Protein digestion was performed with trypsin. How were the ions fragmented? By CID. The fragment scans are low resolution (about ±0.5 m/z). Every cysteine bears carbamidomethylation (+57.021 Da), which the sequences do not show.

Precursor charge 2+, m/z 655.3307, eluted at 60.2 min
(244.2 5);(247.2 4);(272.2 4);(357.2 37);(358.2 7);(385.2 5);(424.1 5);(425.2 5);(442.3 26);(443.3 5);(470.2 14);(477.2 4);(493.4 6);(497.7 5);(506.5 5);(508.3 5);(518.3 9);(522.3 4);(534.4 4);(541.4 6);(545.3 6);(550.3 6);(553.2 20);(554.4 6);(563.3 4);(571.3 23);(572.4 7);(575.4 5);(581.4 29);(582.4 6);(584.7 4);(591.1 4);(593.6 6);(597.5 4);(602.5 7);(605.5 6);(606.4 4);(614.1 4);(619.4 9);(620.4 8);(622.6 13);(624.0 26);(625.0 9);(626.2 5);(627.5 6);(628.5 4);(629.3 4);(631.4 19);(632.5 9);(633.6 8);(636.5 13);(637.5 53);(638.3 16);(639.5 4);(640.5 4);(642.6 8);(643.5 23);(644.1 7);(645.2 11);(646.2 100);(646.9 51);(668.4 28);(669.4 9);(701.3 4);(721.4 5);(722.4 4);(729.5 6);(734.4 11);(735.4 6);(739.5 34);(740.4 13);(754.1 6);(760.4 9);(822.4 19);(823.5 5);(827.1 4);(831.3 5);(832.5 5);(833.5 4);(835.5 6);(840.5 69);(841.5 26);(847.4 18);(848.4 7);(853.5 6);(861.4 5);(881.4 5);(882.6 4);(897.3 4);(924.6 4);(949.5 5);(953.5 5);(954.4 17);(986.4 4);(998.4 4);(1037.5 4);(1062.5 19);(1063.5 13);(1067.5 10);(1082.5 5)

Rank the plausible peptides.
* [Gln->pyro-Glu]-QMNITASPVHTK (99%)

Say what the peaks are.
357.2 b3, 358.2 b3 M+1, 385.2 y3, 442.3 a4, 470.2 b4, 553.2 b5-H2O, 563.3 y5-H2O, 571.3 b5, 572.4 b5 M+1, 581.4 y5, 582.4 y5 M+1, 646.2 precursor-H2O^2+, 668.4 y6, 669.4 y6 M+1, 721.4 y7-H2O, 729.5 b7, 739.5 y7, 740.4 y7 M+1, 822.4 y8-H2O, 840.5 y8, 841.5 y8 M+1, 953.5 y9, 1062.5 b10, 1063.5 b10 M+1, 1067.5 y10

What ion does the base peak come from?
Peak m/z 646.2 -> precursor-H2O^2+: the whole peptide after loss of water.

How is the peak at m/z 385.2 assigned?
That's y3 at m/z 385.2, in other words the last 3 residues (HTK), charge 1+.

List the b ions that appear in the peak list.
b3, b4, b5, b7 and b10.